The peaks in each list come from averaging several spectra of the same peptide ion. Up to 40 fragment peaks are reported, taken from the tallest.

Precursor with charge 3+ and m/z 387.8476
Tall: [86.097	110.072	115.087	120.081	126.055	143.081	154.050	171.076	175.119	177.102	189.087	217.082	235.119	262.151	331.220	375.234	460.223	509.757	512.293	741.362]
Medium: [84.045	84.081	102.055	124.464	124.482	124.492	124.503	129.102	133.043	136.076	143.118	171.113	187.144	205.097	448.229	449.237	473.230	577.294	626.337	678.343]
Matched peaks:
175.119 → y1
262.151 → y2
375.234 → y3
512.293 → y4
626.337 → y5
741.362 → y6
473.230 → y8²⁺
217.082 → b2
189.087 → a2
177.102 → internal GF-CO
205.097 → internal GF
84.045 → imm(E-H2O)
86.097 → imm(L/I)
102.055 → imm(E)
110.072 → imm(H)
120.081 → imm(F)
Candidate: SEGFDNHLSR
Match confidence: 0.99
Modified residues: none | Chemical formula: C48H72N16O18 | Cleavages seen: 7 of 9

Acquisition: Sample organism: Escherichia coli. The fragments were produced by HCD.